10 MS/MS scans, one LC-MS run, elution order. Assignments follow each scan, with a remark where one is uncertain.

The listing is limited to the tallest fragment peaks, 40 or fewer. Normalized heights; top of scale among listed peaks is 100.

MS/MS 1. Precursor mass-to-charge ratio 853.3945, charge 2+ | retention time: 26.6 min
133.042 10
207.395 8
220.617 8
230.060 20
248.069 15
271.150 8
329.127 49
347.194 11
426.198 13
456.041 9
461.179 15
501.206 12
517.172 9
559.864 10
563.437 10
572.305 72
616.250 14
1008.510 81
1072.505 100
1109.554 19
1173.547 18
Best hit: C(cam)SVNATPQQM(ox)PQAEK as its M+1 isotope
Match confidence: 90%
What each peak is: 133.042 = a1, 230.060 = b2-H2O, 248.069 = b2, 329.127 = b3-H2O, 347.194 = y3, 426.198 = int PQAE, 461.179 = b4, 572.305 = y5, 1008.510 = y9-CH4SO, 1072.505 = y9, 1109.554 = y10-CH4SO, 1173.547 = y10

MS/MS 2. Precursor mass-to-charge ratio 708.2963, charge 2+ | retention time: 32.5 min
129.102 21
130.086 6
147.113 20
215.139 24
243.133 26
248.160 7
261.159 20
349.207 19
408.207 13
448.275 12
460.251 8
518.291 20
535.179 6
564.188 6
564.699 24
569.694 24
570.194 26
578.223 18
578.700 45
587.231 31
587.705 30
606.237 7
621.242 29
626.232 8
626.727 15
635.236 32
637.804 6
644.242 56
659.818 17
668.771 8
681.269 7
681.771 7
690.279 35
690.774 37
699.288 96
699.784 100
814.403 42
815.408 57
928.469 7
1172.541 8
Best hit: LEGQMGEDGNSIK with a calcium ion in place of two protons (+37.947 Da) (unlocalised)
Match confidence: 40%
What each peak is: 129.102 = y1-H2O, 130.086 = y1-NH3, 147.113 = y1, 215.139 = a2, 243.133 = b2, 518.291 = y5, 578.223 = y11-H2O(2+), 587.231 = y11(2+), 699.288 = parent-H2O(2+), 699.784 = parent-NH3(2+)

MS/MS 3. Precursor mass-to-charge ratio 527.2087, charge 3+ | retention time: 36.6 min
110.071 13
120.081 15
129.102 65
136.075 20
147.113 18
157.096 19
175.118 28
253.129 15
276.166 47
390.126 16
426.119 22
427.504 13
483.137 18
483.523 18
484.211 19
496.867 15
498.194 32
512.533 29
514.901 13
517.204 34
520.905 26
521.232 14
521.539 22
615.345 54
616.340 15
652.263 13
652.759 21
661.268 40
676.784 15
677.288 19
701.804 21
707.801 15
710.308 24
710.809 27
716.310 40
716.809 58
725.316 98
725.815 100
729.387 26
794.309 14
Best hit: SPDC(cam)THDNPLETR plus a calcium ion in place of two protons (+37.947 Da), site not determined
Match confidence: 40%
What each peak is: 110.071 = imm H, 157.096 = a2, 175.118 = y1, 276.166 = y2, 426.119 = b7(2+), 427.504 = y10(3+), 483.137 = b8(2+), 498.194 = y12(3+), 615.345 = y5, 729.387 = y6

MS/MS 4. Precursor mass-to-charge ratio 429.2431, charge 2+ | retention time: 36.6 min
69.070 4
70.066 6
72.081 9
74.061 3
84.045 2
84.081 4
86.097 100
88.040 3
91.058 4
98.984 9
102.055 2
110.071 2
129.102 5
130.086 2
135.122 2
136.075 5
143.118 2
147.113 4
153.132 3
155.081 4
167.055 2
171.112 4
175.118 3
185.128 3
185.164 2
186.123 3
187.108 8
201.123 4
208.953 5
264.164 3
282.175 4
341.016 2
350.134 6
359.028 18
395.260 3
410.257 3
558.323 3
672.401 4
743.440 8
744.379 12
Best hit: IGEYLEK(+6)
Match confidence: 90%
What each peak is: 84.045 = imm E-H2O, 86.097 = imm L/I, 102.055 = imm E, 135.122 = y1-H2O, 136.075 = imm Y, 143.118 = a2, 153.132 = y1, 171.112 = b2, 264.164 = y2-H2O, 282.175 = y2, 350.134 = int GEY, 395.260 = y3, 558.323 = y4, 744.379 = y6

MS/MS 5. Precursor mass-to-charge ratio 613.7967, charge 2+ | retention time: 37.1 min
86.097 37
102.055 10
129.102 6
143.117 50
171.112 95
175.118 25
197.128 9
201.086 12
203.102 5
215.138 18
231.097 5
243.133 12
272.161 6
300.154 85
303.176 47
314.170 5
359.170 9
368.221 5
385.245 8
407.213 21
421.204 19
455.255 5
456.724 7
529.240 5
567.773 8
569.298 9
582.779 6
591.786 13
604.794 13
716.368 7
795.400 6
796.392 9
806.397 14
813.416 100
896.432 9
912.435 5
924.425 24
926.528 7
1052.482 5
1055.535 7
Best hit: GIIDSTVSEQR + a sodium ion in place of a proton (+21.982 Da) (site open)
Match confidence: 90%
What each peak is: 86.097 = imm L/I, 102.055 = imm E, 143.117 = a2, 171.112 = b2, 175.118 = y1, 303.176 = y2, 421.204 = b4, 604.794 = parent-H2O(2+), 806.397 = y7, 896.432 = a9, 924.425 = b9, 1052.482 = b10

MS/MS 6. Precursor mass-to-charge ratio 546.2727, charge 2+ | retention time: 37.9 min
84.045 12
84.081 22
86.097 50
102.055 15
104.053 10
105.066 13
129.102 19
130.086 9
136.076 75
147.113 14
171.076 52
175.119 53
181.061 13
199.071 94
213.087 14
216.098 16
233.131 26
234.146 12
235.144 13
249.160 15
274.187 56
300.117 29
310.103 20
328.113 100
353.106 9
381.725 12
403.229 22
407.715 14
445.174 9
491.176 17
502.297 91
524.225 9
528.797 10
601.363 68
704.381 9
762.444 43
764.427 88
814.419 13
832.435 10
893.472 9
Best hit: (+26)-DGEYVVEVR
Match confidence: 85%
What each peak is: 84.045 = imm E-H2O, 102.055 = imm E, 136.076 = imm Y, 171.076 = a2, 175.119 = y1, 181.061 = b2-H2O, 199.071 = b2, 274.187 = y2, 300.117 = a3, 310.103 = b3-H2O, 328.113 = b3, 403.229 = y3, 491.176 = b4, 502.297 = y4, 601.363 = y5, 764.427 = y6, 893.472 = y7

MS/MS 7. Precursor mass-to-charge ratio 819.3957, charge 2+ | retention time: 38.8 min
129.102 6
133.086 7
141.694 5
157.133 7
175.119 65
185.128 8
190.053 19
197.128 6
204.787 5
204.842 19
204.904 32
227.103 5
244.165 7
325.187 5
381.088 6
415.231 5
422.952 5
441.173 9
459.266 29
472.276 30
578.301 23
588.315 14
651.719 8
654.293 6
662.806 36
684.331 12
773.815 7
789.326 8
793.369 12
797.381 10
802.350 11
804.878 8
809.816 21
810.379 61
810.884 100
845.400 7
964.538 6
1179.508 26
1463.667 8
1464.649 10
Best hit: unknown

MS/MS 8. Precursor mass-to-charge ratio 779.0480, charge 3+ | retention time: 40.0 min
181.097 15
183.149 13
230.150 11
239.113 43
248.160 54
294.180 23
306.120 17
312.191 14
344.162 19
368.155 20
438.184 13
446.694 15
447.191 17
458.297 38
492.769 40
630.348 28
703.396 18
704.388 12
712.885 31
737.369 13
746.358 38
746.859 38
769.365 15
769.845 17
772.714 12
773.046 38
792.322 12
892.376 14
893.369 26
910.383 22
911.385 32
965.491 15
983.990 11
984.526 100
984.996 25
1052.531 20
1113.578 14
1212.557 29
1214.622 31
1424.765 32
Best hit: HTEPNETTPLTEPEKGPVETK as its M+1 isotope
Match confidence: 70%
Not ruled out: HTEPN(deam)ETTPLTEPEKGPVETK (prob. 15%)
Either deamidation, or the instrument picked a heavier isotope.
What each peak is for the leading candidate: 230.150 = y2-H2O, 239.113 = b2, 248.160 = y2, 294.180 = int TPL-H2O, 312.191 = int TPL, 368.155 = b3, 446.694 = b8-H2O(2+), 447.191 = b4-H2O, 492.769 = y9(2+), 630.348 = y6, 712.885 = y13(2+), 772.714 = parent-H2O(3+), 773.046 = parent-NH3(3+), 792.322 = b7-NH3, 892.376 = b8-H2O, 893.369 = b8-NH3, 910.383 = b8, 911.385 = b8 isotope, 983.990 = y18(2+), 984.526 = y9, 1113.578 = y10, 1214.622 = y11, 1424.765 = y13

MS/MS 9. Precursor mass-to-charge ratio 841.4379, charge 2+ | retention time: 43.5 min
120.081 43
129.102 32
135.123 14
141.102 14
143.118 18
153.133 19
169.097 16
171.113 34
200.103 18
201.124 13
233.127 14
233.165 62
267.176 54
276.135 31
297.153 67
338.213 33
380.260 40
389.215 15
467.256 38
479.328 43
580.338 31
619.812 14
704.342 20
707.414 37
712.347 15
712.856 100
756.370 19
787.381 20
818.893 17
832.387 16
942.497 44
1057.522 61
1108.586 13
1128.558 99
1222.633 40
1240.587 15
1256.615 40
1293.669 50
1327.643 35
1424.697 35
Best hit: GLSPAQADSQFLENAK(+6)
Match confidence: 90%
What each peak is: 120.081 = imm F, 135.123 = y1-H2O, 141.102 = int PA-CO, 143.118 = a2, 153.133 = y1, 169.097 = int PA, 171.113 = b2, 200.103 = int AQ, 201.124 = int LS, 276.135 = int QF, 297.153 = int PAQ, 338.213 = y3, 389.215 = int QFL, 467.256 = y4, 580.338 = y5, 619.812 = y11-H2O(2+), 704.342 = y13-NH3(2+), 712.856 = y13(2+), 756.370 = y14(2+), 942.497 = y8, 1057.522 = y9, 1128.558 = y10, 1256.615 = y11, 1327.643 = y12, 1424.697 = y13

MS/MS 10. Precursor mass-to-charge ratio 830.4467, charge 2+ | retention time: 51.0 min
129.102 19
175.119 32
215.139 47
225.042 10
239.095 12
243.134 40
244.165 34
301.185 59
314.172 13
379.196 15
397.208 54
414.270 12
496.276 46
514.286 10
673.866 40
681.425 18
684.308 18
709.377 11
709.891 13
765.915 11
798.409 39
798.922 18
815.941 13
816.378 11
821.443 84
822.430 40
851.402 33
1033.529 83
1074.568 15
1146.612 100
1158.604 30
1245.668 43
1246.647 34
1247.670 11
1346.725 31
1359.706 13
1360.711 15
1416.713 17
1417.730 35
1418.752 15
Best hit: ELATVLSDQPGLLGPK plus a sodium ion in place of a proton (+21.982 Da), site not determined
Match confidence: 90%
What each peak is: 129.102 = y1-H2O, 215.139 = a2, 243.134 = b2, 244.165 = y2, 301.185 = y3, 314.172 = b3, 397.208 = b4-H2O, 414.270 = y4, 496.276 = b5-H2O, 514.286 = b5, 673.866 = y13(2+), 681.425 = y7, 709.377 = y14(2+), 765.915 = y15(2+), 821.443 = parent-H2O(2+), 851.402 = b8, 1033.529 = y10, 1146.612 = y11, 1245.668 = y12, 1246.647 = b12, 1346.725 = y13, 1359.706 = b13, 1360.711 = b13 isotope, 1416.713 = b14

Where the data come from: Sample source (organism): Mus musculus. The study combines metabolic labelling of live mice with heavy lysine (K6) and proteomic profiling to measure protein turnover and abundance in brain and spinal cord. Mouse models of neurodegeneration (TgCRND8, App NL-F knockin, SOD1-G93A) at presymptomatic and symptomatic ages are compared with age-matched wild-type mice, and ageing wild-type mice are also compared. Conditions of this sample: medium: heavy lysine (13C6-lysine) diet. The peptides come from proteins digested with trypsin. Precursors were fragmented using HCD; instrument: Q Exactive.